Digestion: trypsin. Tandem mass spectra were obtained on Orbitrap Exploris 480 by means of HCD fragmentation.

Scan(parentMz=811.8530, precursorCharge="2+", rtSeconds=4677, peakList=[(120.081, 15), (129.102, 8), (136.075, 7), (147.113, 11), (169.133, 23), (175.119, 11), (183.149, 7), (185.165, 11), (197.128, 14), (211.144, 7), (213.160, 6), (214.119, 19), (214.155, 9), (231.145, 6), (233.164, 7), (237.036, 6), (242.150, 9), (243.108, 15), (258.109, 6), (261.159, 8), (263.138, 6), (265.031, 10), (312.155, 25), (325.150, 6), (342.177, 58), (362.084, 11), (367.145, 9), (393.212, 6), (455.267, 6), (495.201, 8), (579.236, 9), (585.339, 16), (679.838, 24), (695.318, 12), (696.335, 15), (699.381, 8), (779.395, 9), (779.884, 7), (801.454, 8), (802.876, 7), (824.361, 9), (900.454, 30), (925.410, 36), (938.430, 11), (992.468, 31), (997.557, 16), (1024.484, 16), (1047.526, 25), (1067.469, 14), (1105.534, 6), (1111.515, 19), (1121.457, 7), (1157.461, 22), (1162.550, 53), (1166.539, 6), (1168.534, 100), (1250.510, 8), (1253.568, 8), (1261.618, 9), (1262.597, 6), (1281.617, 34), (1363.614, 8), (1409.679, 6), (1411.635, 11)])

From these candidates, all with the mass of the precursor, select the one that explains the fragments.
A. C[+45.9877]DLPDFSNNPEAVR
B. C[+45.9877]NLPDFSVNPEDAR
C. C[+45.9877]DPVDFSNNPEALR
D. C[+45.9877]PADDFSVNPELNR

C
Compare the matched b and y ions: 3 for A, 1 for B, 10 for C and 1 for D.

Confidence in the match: near certain
Marked peaks: 1162.550 = y10+; 900.454 = y8+; 312.155 = internal-DPV; 1047.526 = y9+; 679.838 = y12++; 585.339 = y5+; 120.081 = imm. F; 362.084 = b3+; 175.119 = y1+; 265.031 = b2+; 1261.618 = y11+; 699.381 = y6+; 237.036 = a2+